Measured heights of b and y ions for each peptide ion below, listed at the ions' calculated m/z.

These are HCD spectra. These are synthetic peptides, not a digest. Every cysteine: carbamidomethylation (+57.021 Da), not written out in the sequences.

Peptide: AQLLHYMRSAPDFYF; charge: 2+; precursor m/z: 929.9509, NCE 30
```text
166.086[61] [y1]
200.103[999] [b2]
313.187[879] [b3]
329.150[245] [y2]
426.271[92] [b4]
476.218[22] [y3]
507.271[19] [b8++]
550.787[36] [b9++]
563.330[239] [b5]
586.306[181] [b10++]
688.298[201] [y5]
692.346[765] [b12++]
717.319[152] [y11++]
726.393[117] [b6]
759.335[25] [y6]
765.880[415] [b13++]
773.861[44] [y12++]
830.403[39] [y13++]
847.411[191] [b14++]
857.434[54] [b7]
1002.468[91] [y8]
1013.535[44] [b8]
1100.567[47] [b9]
1133.508[175] [y9]
1171.604[268] [b10]
1296.572[330] [y10]
1383.684[147] [b12]
1433.631[346] [y11]
1530.752[56] [b13]
1546.715[97] [y12]
1659.799[29] [y13]
```

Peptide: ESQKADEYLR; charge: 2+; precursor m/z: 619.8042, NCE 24
```text
175.119[152] [y1]
288.203[23] [y2]
345.140[104] [b3]
447.738[142] [y7++]
451.266[186] [y3]
473.235[90] [b4]
511.767[216] [y8++]
544.273[104] [b5]
555.283[478] [y9++]
580.309[309] [y4]
659.299[200] [b6]
695.336[410] [y5]
766.373[999] [y6]
788.342[72] [b7]
894.468[414] [y7]
1022.527[60] [y8]
1064.490[41] [b9]
```

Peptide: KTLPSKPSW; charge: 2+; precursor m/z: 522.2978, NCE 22
```text
205.097[781] [y1]
230.150[175] [b2]
292.129[35] [y2]
343.234[300] [b3]
351.184[48] [y6++]
389.182[209] [y3]
407.727[34] [y7++]
420.253[36] [b8++]
517.277[32] [y4]
527.319[33] [b5]
604.309[47] [y5]
655.414[167] [b6]
701.362[999] [y6]
814.446[550] [y7]
915.493[748] [y8]
```

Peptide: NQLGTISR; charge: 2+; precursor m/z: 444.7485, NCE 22
```text
175.119[21] [y1]
243.109[716] [b2]
262.151[74] [y2]
267.156[1] [y5++]
323.698[7] [y6++]
356.193[242] [b3]
375.235[70] [y3]
387.727[57] [y7++]
413.214[24] [b4]
476.283[79] [y4]
514.262[8] [b5]
533.304[899] [y5]
646.388[999] [y6]
774.447[8] [y7]
```

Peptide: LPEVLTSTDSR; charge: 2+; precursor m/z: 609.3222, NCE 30
```text
175.119[19] [y1]
211.144[192] [b2]
262.151[467] [y2]
340.187[294] [b3]
377.178[22] [y3]
439.255[308] [b4]
478.226[61] [y4]
552.339[82] [b5]
552.780[999] [y10++]
565.258[260] [y5]
653.387[18] [b6]
666.305[743] [y6]
779.389[814] [y7]
878.458[515] [y8]
956.494[43] [b9]
1007.500[493] [y9]
1104.553[130] [y10]
```

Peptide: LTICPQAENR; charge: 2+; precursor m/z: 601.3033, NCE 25
```text
175.119[10] [y1]
215.139[177] [b2]
289.162[38] [y2]
309.154[1] [y5++]
328.223[30] [b3]
357.680[90] [y6++]
418.204[27] [y3]
437.695[281] [y7++]
488.254[132] [b4]
489.242[64] [y4]
494.237[214] [y8++]
544.761[66] [y9++]
585.307[4] [b5]
617.300[25] [y5]
713.365[10] [b6]
714.353[999] [y6]
784.402[6] [b7]
874.384[404] [y7]
913.445[5] [b8]
987.468[174] [y8]
1027.488[1] [b9]
1088.515[24] [y9]
```

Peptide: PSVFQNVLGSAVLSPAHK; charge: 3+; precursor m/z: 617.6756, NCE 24
```text
147.113[92] [y1]
185.092[105] [b2]
284.160[88] [b3]
326.692[125] [y6++]
376.227[144] [y7++]
411.745[52] [y8++]
431.229[40] [b4]
452.262[313] [y4]
455.261[149] [y9++]
483.772[219] [y10++]
539.294[680] [y5]
540.314[230] [y11++]
559.287[134] [b5]
646.870[54] [y13++]
652.378[999] [y6]
673.330[316] [b6]
710.899[75] [y14++]
751.446[610] [y7]
772.399[552] [b7]
784.433[212] [y15++]
822.483[173] [y8]
833.967[212] [y16++]
852.957[82] [b17++]
877.483[163] [y17++]
885.483[174] [b8]
909.515[116] [y9]
942.504[72] [b9]
966.537[653] [y10]
1029.536[71] [b10]
1079.621[201] [y11]
1100.573[204] [b11]
1199.642[105] [b12]
```

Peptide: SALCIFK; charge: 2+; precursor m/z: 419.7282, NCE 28
```text
147.113[107] [y1]
159.076[430] [b2]
272.160[41] [b3]
284.152[9] [y4++]
294.181[264] [y2]
340.694[195] [y5++]
376.212[27] [y6++]
407.265[161] [y3]
432.191[26] [b4]
545.275[7] [b5]
567.296[542] [y4]
680.380[999] [y5]
692.344[1] [b6]
751.417[139] [y6]
```